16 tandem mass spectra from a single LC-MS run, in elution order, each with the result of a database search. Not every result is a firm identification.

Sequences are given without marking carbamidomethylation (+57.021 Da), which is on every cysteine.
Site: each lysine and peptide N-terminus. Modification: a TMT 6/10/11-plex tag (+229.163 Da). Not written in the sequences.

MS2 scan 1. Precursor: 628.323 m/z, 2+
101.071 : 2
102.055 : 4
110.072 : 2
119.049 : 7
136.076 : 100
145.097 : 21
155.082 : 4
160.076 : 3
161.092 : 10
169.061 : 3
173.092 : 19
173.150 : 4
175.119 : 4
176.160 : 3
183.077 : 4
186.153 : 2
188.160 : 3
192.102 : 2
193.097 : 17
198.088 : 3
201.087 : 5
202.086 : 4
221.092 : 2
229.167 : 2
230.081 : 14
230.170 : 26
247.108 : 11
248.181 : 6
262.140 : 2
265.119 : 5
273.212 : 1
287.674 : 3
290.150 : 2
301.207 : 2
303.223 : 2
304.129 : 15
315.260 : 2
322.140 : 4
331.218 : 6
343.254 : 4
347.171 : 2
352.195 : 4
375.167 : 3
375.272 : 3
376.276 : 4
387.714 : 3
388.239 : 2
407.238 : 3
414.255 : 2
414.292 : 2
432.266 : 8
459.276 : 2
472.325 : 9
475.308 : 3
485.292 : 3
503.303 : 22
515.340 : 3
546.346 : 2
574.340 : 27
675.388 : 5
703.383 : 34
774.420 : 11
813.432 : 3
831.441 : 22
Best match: TTAAEAGYTAA
Match probability: 99%
Lower-ranked matches: none in contention
Matched intensity: 77%
Cleavage: one end was not made by the enzyme
Fragment ions:
102.055  immonium E
136.076  immonium Y
145.097  int TA-CO
155.082  int TA-H2O
161.092  y2
173.092  int TA
183.077  int AE-H2O
193.097  int GY-CO
201.087  int AE
221.092  int GY
230.170  cleaved tag
247.108  int YT-H2O
262.140  y3
265.119  int YT
303.223  a1
304.129  int GYT-H2O
322.140  int GYT
331.218  b1
414.255  b2-H2O
432.266  b2
475.308  a3
485.292  b3-H2O
503.303  b3
546.346  a4
574.340  b4
675.388  a5
703.383  b5
774.420  b6
813.432  b7-H2O
831.441  b7

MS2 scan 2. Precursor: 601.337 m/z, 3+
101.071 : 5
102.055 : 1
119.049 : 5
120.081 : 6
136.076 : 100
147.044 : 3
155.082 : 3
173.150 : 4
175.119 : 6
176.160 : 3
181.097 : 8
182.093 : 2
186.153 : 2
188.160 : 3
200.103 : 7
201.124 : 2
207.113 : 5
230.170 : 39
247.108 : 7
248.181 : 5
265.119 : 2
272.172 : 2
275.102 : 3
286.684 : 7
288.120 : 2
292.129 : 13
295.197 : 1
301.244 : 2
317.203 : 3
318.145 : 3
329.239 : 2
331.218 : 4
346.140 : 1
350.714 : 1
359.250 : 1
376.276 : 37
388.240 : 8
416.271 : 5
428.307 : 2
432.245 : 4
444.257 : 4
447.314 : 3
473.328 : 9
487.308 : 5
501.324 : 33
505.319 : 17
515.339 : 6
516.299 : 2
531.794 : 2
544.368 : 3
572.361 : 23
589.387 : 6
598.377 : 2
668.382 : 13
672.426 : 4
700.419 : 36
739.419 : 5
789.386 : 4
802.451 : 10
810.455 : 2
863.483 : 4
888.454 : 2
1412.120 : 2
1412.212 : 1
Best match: TGLAQYQAAYEK picked at isotope +1
Match probability: 99%
Lower-ranked matches: none in contention
Matched intensity: 72%
Fragment ions:
101.071  immonium Q
102.055  immonium E
136.076  immonium Y
200.103  int AQ
230.170  cleaved tag
292.129  int QY
331.218  b1
359.250  y1-NH3
376.276  y1
388.240  b2
473.328  a3
487.308  y2-H2O
501.324  b3
505.319  y2
544.368  a4
572.361  b4
668.382  y3
672.426  a5
700.419  b5
739.419  y4
810.455  y5
863.483  b6

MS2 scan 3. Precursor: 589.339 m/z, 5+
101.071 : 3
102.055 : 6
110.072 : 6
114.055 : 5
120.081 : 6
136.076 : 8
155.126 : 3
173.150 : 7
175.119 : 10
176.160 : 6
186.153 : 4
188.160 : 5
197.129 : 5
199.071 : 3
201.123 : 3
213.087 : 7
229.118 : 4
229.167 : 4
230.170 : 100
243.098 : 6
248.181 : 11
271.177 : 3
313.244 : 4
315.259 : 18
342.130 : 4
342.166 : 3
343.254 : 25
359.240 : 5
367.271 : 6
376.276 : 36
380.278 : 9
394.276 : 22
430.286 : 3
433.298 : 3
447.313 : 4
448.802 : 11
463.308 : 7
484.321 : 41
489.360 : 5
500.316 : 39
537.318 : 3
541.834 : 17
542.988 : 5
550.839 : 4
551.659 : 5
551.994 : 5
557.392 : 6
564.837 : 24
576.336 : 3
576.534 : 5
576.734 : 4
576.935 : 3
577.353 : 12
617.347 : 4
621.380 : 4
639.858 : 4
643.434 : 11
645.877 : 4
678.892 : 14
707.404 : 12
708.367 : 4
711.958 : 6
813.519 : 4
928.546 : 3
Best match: LSKPDELDGLM[Oxidation]DADAYKK picked at isotope +1
Match probability: 90%
Lower-ranked matches: none in contention
Matched intensity: 69%
Fragment ions:
102.055  immonium E
136.076  immonium Y
201.123  int LD-CO
213.087  int PD
229.118  int LD
230.170  cleaved tag
315.259  a1
342.130  int PDE
343.254  b1
367.271  y2^2
376.276  y1
394.276  b3^2
430.286  b2
448.802  y3^2
484.321  y4^2
500.316  b5^2
541.834  y5^2
564.837  b6^2
576.336  precursor-CH4SO^5
576.534  precursor-CH4SO^5 iso1
576.734  precursor-CH4SO^5 iso2
576.935  precursor-CH4SO^5 iso3
577.353  y6^2
621.380  b7^2
678.892  b8^2
707.404  b9^2

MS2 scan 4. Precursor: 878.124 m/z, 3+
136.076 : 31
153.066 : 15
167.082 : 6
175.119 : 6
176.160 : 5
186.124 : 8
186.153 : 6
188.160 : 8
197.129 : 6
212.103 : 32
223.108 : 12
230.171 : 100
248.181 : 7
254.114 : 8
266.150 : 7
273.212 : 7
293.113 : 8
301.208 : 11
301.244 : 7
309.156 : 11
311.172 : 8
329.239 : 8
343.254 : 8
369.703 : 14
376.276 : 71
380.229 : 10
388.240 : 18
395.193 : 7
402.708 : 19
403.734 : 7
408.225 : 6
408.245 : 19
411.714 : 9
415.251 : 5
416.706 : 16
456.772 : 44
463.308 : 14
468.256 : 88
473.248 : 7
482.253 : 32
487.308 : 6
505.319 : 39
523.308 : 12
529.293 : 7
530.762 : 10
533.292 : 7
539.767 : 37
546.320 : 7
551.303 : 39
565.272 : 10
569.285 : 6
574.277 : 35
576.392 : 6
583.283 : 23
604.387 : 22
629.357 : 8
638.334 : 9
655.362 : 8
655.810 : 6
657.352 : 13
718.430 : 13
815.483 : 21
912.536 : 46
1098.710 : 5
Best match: ASYSM[Oxidation]ELDSYEVVPPNVEK picked at isotope +1
Match probability: 90%
Lower-ranked matches: none in contention
Matched intensity: 49%
Fragment ions:
136.076  immonium Y
230.171  cleaved tag
273.212  a1
301.208  b1
309.156  int PPN
311.172  int PNV
376.276  y1
388.240  b2
408.225  int VPPN
408.245  y5^2
456.772  y6^2
487.308  y2-H2O
505.319  y2
523.308  a3
533.292  b3-H2O
551.303  b3
604.387  y3
638.334  b4
718.430  y4
815.483  y5
912.536  y6

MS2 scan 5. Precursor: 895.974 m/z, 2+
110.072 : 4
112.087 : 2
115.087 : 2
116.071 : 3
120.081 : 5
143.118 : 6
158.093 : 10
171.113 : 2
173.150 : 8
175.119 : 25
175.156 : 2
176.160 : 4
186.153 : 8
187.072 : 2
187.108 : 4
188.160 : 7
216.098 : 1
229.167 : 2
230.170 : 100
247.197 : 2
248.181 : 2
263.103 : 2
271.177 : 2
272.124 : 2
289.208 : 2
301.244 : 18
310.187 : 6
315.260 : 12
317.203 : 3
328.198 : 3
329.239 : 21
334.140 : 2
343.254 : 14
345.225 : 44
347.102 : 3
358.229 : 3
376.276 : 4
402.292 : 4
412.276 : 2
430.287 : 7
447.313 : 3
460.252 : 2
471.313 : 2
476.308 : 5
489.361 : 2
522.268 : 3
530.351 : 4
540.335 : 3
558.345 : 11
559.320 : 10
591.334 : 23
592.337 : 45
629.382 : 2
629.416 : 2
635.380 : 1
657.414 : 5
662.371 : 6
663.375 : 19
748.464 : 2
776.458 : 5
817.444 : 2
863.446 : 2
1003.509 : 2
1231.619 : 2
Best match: ISQVCGELDVDGLR picked at isotope +1
Match probability: 99%
Lower-ranked matches: none in contention
Matched intensity: 52%
Fragment ions:
112.087  immonium R-NH3
158.093  y1-NH3
175.119  y1
230.170  cleaved tag
271.177  y2-NH3
272.124  int VDG
315.260  a1
328.198  y3-NH3
343.254  b1
345.225  y3
347.102  int CGE
402.292  a2
412.276  b2-H2O
430.287  b2
460.252  y4
530.351  a3
540.335  b3-H2O
558.345  b3
559.320  y5
629.416  a4
657.414  b4
817.444  b5
1003.509  b7
1231.619  b9

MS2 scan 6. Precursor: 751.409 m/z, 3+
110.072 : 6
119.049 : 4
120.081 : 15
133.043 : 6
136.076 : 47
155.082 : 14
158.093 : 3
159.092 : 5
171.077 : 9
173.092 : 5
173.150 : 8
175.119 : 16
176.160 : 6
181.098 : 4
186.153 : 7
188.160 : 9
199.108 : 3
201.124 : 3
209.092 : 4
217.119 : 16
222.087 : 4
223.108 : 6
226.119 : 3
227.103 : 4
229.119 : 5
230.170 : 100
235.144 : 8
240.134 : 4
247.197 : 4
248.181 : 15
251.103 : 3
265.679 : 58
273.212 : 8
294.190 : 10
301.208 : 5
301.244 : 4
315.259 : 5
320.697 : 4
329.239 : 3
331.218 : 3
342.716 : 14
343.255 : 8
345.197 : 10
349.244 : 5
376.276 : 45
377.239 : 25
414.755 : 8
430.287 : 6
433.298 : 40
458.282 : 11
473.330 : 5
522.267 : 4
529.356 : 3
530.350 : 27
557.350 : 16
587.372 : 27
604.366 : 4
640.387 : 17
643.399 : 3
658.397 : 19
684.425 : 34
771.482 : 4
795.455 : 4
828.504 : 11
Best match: DLVTLGCTSYVEPGPGK picked at isotope +1
Match probability: 99%
Lower-ranked matches: none in contention
Matched intensity: 69%
Fragment ions:
133.043  immonium C(cam)
136.076  immonium Y
155.082  int PG
199.108  int EP-CO
201.124  int VT
209.092  int EP-H2O
223.108  int SY-CO
227.103  int EP
229.119  int VE
230.170  cleaved tag
251.103  int SY
265.679  y3^2
294.190  y4^2
342.716  y5^2
345.197  b1
376.276  y1
430.287  a2
433.298  y2
458.282  b2
529.356  a3
530.350  y3
557.350  b3
587.372  y4
640.387  b4-H2O
658.397  b4
684.425  y5
771.482  b5
795.455  y6-H2O
828.504  b6

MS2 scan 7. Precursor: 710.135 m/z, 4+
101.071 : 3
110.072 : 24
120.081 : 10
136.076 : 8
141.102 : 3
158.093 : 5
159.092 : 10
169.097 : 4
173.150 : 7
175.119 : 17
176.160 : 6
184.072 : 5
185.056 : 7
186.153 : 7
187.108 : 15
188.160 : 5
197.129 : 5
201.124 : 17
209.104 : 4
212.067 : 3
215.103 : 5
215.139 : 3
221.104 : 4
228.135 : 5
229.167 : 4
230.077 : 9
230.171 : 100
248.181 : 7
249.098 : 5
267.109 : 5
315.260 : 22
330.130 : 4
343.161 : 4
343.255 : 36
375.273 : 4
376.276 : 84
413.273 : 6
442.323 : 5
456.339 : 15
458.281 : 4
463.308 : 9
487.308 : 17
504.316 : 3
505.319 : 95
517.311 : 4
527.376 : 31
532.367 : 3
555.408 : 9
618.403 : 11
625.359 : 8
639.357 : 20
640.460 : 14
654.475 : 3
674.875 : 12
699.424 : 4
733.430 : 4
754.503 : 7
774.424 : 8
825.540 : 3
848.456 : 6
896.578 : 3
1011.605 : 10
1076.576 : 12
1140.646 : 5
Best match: LIAINAADEHAAQINDVDDIEK picked at isotope +1
Match probability: 99%
Lower-ranked matches: none in contention
Matched intensity: 74%
Fragment ions:
101.071  immonium Q
110.072  immonium H
187.108  int DV-CO
209.104  int HA
215.103  int DV
228.135  int IN
230.077  int ND
230.171  cleaved tag
249.098  int EH-H2O
267.109  int EH
315.260  a1
330.130  int DVD
343.161  int IND
343.255  b1
376.276  y1
456.339  b2
487.308  y2-H2O
505.319  y2
527.376  b3
618.403  y3
639.357  b10^2
640.460  b4
674.875  b11^2
733.430  y4
754.503  b5
774.424  b13^2
825.540  b6
848.456  y5
896.578  b7
1011.605  b8
1140.646  b9

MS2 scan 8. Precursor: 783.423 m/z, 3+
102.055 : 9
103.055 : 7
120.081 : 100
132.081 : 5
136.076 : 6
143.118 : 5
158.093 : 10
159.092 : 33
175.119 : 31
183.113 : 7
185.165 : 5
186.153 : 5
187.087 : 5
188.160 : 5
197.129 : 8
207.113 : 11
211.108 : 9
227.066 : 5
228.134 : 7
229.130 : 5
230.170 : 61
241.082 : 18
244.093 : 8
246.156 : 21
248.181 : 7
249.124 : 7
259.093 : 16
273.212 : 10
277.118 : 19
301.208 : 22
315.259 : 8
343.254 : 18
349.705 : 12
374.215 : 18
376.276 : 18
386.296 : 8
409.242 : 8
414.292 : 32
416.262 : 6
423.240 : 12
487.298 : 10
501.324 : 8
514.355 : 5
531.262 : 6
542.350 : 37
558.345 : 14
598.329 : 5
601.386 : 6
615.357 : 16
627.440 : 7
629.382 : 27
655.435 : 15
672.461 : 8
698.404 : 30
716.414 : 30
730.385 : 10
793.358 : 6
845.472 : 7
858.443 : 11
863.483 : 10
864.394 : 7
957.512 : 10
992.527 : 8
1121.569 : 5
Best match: IASGASFEEVGLVQDQIQAR picked at isotope +1
Match probability: 99%
Lower-ranked matches: none in contention
Matched intensity: 67%
Fragment ions:
102.055  immonium E
120.081  immonium F
158.093  y1-NH3
175.119  y1
228.134  int VQ
229.130  y2-NH3
230.170  cleaved tag
241.082  int EE-H2O
244.093  int QD
246.156  y2
249.124  int FE-CO
259.093  int EE
277.118  int FE
315.259  a1
343.254  b1
374.215  y3
386.296  a2
414.292  b2
487.298  y4
501.324  b3
558.345  b4
598.329  y5-NH3
601.386  a5
615.357  y5
629.382  b5
698.404  b6-H2O
716.414  b6
730.385  y6
845.472  b7-H2O
858.443  y7
863.483  b7
957.512  y8
992.527  b8
1121.569  b9

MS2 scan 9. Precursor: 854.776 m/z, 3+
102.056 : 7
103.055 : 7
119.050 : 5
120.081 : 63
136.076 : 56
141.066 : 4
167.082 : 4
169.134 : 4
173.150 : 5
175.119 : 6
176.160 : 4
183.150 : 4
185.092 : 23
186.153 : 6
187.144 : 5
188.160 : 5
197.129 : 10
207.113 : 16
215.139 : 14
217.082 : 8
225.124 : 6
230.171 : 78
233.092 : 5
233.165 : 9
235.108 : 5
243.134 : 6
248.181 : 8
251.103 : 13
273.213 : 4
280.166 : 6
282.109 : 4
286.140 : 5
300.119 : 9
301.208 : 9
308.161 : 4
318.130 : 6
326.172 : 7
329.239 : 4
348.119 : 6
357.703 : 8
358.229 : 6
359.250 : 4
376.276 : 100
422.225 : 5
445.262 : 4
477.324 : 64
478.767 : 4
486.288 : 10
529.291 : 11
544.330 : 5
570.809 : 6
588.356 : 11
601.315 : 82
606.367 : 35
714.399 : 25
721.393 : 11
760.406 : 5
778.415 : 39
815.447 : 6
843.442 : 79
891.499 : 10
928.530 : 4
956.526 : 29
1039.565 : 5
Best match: AGQDLELTTDYSFLGDETK picked at isotope +1
Match probability: 99%
Lower-ranked matches: none in contention
Matched intensity: 83%
Fragment ions:
102.056  immonium E
120.081  immonium F
136.076  immonium Y
187.144  int LT-CO
197.129  int LT-H2O
207.113  int SF-CO
215.139  int LT
217.082  int TD
225.124  int LE-H2O
230.171  cleaved tag
233.092  int YS-H2O
235.108  int SF
243.134  int LE
251.103  int YS
273.213  a1
286.140  int LGD
300.119  int TTD-H2O
301.208  b1
318.130  int TTD
358.229  b2
359.250  y1-NH3
376.276  y1
477.324  y2
486.288  b3
588.356  y3-H2O
601.315  b4
606.367  y3
714.399  b5
721.393  y4
760.406  y5-H2O
778.415  y5
815.447  a6
843.442  b6
891.499  y6
928.530  a7
956.526  b7
1039.565  b8-H2O

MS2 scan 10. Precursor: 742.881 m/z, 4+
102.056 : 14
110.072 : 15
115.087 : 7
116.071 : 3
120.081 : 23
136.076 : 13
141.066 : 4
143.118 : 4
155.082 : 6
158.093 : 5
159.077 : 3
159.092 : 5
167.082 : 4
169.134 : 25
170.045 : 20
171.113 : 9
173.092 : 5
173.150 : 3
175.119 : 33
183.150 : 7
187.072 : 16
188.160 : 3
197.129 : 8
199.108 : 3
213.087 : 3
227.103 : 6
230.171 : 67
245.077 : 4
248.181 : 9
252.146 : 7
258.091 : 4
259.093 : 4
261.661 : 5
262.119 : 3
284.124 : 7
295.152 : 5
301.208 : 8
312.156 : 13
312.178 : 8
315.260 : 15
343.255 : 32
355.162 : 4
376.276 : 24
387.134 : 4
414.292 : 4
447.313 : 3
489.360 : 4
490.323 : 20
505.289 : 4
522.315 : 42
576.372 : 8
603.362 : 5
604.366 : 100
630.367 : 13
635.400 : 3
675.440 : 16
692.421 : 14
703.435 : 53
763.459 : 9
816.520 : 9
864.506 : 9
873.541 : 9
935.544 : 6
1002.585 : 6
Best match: IFNVLGEPVDEM[Oxidation]GPCEATAGLPIHR picked at isotope +1
Match probability: 95%
Lower-ranked matches: none in contention
Matched intensity: 81%
Fragment ions:
102.056  immonium E
110.072  immonium H
120.081  immonium F
143.118  int LG-CO
155.082  int GP
158.093  y1-NH3
159.077  int GE-CO
169.134  int PV-CO
171.113  int LG
173.092  int AT
175.119  y1
187.072  int GE
197.129  int PV
199.108  int EP-CO
227.103  int EP
230.171  cleaved tag
245.077  int DE
258.091  int PC
261.661  y4^2
262.119  int FN
284.124  int GEP
295.152  y2-NH3
312.156  int PVD
312.178  y2
315.260  a1
343.255  b1
387.134  int PCE
490.323  b2
505.289  y4-NH3
522.315  y4
576.372  a3
604.366  b3
635.400  y5
675.440  a4
692.421  y6
703.435  b4
763.459  y7
816.520  b5
864.506  y8
873.541  b6
935.544  y9
1002.585  b7

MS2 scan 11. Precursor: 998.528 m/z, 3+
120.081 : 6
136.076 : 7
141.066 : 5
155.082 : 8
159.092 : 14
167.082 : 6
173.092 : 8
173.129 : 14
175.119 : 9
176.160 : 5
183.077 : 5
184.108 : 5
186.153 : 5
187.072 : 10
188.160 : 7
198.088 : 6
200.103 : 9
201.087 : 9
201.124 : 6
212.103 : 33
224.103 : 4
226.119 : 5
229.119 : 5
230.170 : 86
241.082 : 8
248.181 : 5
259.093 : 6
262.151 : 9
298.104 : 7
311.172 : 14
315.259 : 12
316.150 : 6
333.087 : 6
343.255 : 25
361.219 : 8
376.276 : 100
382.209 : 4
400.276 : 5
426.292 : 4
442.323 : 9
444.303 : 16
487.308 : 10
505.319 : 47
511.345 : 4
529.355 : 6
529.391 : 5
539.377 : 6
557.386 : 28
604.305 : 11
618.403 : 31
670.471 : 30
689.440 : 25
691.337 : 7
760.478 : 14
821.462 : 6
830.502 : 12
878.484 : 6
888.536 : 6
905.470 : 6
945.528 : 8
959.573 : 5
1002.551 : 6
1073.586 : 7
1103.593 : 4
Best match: ITILCN[Deamidated]GAEEGASIDASTAQAALEK picked at isotope +1
Match probability: 90%
Lower-ranked matches: none in contention
Matched intensity: 72%
Fragment ions:
155.082  int TA-H2O
173.092  int TA
173.129  int SI-CO
183.077  int AE-H2O
187.072  int EG
200.103  int AQ
201.087  int AE
201.124  int SI
229.119  int ID
230.170  cleaved tag
241.082  int EE-H2O
259.093  int EE
315.259  a1
316.150  int SID
333.087  int CN[Deamidated]G
343.255  b1
376.276  y1
426.292  b2-H2O
444.303  b2
487.308  y2-H2O
505.319  y2
529.391  a3
539.377  b3-H2O
557.386  b3
618.403  y3
670.471  b4
689.440  y4
760.478  y5
830.502  b5
888.536  y6
945.528  b6
959.573  y7
1002.551  b7
1073.586  b8

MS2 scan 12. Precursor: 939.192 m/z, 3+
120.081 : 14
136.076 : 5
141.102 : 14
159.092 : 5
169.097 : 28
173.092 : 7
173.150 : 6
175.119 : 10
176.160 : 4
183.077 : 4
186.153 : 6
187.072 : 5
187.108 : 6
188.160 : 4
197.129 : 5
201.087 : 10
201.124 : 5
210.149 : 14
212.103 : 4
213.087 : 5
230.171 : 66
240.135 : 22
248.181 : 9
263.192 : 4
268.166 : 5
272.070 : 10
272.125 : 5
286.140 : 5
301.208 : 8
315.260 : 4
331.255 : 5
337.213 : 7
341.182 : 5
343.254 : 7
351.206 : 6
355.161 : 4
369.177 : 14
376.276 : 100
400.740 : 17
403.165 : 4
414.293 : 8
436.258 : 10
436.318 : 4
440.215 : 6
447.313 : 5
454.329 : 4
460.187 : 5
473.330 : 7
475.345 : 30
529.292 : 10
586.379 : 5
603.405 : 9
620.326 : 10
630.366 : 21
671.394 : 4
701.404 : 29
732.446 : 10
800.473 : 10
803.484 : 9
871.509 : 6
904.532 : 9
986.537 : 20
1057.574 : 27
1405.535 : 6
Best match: ALTDAVADAPAAEATVTLTAEQVK picked at isotope +1
Match probability: 99%
Lower-ranked matches: none in contention
Matched intensity: 68%
Fragment ions:
141.102  int AP-CO
169.097  int AP
173.092  int AT
183.077  int AE-H2O
187.072  int DA
201.087  int AE
201.124  int TV
230.171  cleaved tag
240.135  int APA
272.125  int AAE
286.140  int DAV
301.208  b1
355.161  int ADAP
369.177  int PAAE
376.276  y1
414.293  b2
440.215  int PAAEA
475.345  y2
586.379  y3-NH3
603.405  y3
630.366  b4
701.404  b5
732.446  y4
800.473  b6
803.484  y5
871.509  b7
904.532  y6
986.537  b8
1057.574  b9

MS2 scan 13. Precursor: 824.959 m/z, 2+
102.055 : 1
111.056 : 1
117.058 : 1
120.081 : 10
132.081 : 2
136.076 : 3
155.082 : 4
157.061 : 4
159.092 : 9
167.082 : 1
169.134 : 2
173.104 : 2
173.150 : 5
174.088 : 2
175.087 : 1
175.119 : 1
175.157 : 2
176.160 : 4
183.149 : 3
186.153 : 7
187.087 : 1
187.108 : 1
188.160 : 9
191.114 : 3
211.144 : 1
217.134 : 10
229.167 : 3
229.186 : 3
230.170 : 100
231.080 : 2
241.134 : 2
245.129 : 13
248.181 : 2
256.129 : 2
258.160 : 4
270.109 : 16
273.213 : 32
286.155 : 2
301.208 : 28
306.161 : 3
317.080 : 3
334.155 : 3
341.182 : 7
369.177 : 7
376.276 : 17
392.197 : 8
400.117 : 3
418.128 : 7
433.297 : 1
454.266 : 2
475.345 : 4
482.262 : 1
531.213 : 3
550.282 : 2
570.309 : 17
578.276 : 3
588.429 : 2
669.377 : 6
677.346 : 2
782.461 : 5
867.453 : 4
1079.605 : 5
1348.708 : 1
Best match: APGDVIPFFW[Oxidation]VR
Match probability: 20%
Lower-ranked matches: APGDVIP[Oxidation]FFWVR (5%)
Fragment ions (top candidate):
120.081  immonium F
159.092  immonium W
175.119  y1
230.170  cleaved tag
270.109  int PGD
273.213  a1
301.208  b1
369.177  int PGDV
392.197  int PFF
482.262  y7-NH3^2
570.309  b4
669.377  b5
782.461  b6
867.453  y6
1079.605  y8
1348.708  y11

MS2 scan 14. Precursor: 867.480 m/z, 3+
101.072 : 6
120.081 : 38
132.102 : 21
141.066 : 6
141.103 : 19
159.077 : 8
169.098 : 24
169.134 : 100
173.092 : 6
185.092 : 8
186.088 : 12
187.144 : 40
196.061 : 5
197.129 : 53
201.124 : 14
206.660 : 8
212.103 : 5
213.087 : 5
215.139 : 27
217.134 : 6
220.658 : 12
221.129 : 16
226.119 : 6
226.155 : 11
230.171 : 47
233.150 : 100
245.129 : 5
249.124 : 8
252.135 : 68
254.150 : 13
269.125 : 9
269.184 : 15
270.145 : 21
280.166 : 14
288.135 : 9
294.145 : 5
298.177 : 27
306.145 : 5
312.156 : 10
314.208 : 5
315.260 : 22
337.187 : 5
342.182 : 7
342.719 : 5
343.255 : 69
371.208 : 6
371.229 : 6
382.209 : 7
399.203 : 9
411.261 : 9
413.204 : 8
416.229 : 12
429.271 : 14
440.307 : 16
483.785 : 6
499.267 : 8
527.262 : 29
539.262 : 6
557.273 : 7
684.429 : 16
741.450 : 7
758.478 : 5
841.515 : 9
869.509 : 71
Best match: LPPFGQPATFGTIGAGTITDPVTL
Match probability: 90%
Lower-ranked matches: none in contention
Matched intensity: 59%
Cleavage: one end was not made by the enzyme
Fragment ions:
101.072  immonium Q
120.081  immonium F
132.102  y1
186.088  int GAG
215.139  y2-H2O
230.171  cleaved tag
233.150  y2
252.135  int PAT-H2O
270.145  int PAT
280.166  int PVT-H2O
288.135  int TFG-H2O
298.177  int PVT
306.145  int TFG
312.156  int DPV
314.208  y3-H2O
315.260  a1
342.182  int PPF
343.255  b1
399.203  int PPFG
411.261  y4-H2O
413.204  int TDPV
429.271  y4
440.307  b2
527.262  int PPFGQ
684.429  b4
741.450  b5
841.515  a6
869.509  b6

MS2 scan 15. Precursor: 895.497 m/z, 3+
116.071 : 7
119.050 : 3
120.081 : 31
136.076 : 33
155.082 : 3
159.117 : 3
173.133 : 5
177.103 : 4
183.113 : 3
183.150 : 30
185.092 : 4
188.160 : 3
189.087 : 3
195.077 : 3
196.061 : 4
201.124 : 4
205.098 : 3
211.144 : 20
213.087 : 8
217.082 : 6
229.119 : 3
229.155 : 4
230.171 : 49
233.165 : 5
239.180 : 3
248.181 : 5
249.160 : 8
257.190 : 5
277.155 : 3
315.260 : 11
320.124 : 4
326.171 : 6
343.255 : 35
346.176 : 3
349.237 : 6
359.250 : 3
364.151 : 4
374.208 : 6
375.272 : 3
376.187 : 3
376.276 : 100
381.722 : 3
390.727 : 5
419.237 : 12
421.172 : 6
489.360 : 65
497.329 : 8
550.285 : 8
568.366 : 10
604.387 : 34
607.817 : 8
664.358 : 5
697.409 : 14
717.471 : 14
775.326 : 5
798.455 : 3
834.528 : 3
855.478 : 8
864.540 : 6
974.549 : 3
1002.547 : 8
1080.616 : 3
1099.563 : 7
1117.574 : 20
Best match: LPGAETGFDPLYLSEFIDIK picked at isotope +1
Match probability: 99%
Lower-ranked matches: none in contention
Matched intensity: 84%
Fragment ions:
120.081  immonium F
136.076  immonium Y
155.082  int PG
177.103  int GF-CO
183.113  int LS-H2O
183.150  int PL-CO
185.092  int DP-CO
189.087  int SE-CO
201.124  int LS
205.098  int GF
211.144  int PL
213.087  int DP
217.082  int SE
229.119  int ID
230.171  cleaved tag
249.160  int LY-CO
277.155  int LY
315.260  a1
320.124  int GFD
326.171  int DPL
343.255  b1
359.250  y1-NH3
364.151  int SEF
374.208  int PLY
376.187  int FID
376.276  y1
421.172  int TGFD
489.360  y2
497.329  b3
568.366  b4
604.387  y3
697.409  b5
717.471  y4
798.455  b6
855.478  b7
864.540  y5
974.549  a8
1002.547  b8
1080.616  y7
1099.563  b9-H2O
1117.574  b9

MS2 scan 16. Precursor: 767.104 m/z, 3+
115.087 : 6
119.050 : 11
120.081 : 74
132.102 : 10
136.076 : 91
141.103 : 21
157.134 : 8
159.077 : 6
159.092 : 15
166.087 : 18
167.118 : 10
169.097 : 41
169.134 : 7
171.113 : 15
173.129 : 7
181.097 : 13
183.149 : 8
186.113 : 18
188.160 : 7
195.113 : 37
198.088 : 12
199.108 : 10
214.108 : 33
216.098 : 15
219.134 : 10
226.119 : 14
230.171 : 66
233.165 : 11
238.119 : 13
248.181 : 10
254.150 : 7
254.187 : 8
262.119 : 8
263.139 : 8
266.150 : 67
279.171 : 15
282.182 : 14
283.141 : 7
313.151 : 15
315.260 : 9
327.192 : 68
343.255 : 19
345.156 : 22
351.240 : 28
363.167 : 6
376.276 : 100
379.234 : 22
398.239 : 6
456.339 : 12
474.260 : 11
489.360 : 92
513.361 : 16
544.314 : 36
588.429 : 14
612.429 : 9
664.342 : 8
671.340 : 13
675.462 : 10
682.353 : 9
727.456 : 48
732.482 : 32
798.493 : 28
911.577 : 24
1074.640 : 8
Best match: ILGVDALYPTGGLGGAAPPAIF
Match probability: 50%
Lower-ranked matches: LLGVDALYPTGGLGGAAPPAIF (50%)
Fragment ions (top candidate):
120.081  immonium F
136.076  immonium Y
166.087  y1
198.088  int TGG-H2O
216.098  int TGG
230.171  cleaved tag
266.150  int APP
279.171  y2
282.182  int PAI
313.151  int PTGG
315.260  a1
343.255  b1
379.234  int PPAI
456.339  b2
513.361  b3
544.314  y5
612.429  b4
727.456  b5
798.493  b6
911.577  b7
1074.640  b8

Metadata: In terms of species, the sample is from Emiliania huxleyi. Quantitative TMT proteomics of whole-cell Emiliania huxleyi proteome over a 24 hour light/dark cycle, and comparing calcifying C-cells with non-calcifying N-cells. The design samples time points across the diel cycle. Peptides were produced with trypsin as the protease. Instrument: Q Exactive HF; fragmentation: HCD.